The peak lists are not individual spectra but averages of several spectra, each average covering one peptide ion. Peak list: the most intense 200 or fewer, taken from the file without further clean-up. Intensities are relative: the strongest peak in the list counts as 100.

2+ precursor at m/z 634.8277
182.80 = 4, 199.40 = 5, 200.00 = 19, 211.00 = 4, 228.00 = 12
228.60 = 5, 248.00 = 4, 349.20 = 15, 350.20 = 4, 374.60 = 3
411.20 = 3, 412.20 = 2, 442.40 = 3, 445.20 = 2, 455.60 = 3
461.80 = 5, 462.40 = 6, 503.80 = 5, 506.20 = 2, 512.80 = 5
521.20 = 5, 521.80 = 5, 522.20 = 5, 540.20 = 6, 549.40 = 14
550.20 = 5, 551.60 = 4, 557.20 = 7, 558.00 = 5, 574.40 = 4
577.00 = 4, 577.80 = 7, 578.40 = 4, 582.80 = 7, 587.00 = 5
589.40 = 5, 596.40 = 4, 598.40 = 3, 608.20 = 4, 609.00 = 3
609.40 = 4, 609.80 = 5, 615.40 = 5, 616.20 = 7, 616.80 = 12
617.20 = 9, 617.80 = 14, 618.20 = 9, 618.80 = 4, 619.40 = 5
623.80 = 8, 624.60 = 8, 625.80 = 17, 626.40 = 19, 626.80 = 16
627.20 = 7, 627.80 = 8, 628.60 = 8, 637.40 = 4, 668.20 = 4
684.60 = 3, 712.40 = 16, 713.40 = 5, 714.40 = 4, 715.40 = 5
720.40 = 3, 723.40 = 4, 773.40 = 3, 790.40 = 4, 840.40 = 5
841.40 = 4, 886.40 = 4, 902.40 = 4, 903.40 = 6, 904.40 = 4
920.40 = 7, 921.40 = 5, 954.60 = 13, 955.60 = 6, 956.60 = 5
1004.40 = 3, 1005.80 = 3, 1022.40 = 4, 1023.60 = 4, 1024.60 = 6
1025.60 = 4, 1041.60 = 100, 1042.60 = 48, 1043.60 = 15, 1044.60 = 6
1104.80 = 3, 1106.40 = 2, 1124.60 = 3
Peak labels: 200.00 a2 | 228.00 b2 | 349.20 y3 | 350.20 y3 isotope | 411.20 b4-H2O | 462.40 y4 | 540.20 b5-NH3 | 549.40 y5 | 557.20 b5 | 625.80 parent-H2O++ | 712.40 y6 | 713.40 y6 isotope | 720.40 b6 | 790.40 b7-NH3 | 840.40 y7 | 902.40 b8-H2O | 903.40 b8-NH3 | 920.40 b8 | 921.40 b8 isotope | 954.60 y8 | 955.60 y8 isotope | 1004.40 b9-NH3 | 1041.60 y9 | 1042.60 y9 isotope
Plausible peptides:
  NISNQYSITTK 99%
Chemical formula: C54H89N15O20
Calculated mass: 1267.6408 Da
Cleavages seen: 7 of 10
Taxon: Danio rerio

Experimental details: Sample: Danio rerio. Fragmentation: CID. The fragment scans are low resolution (about ±0.5 m/z).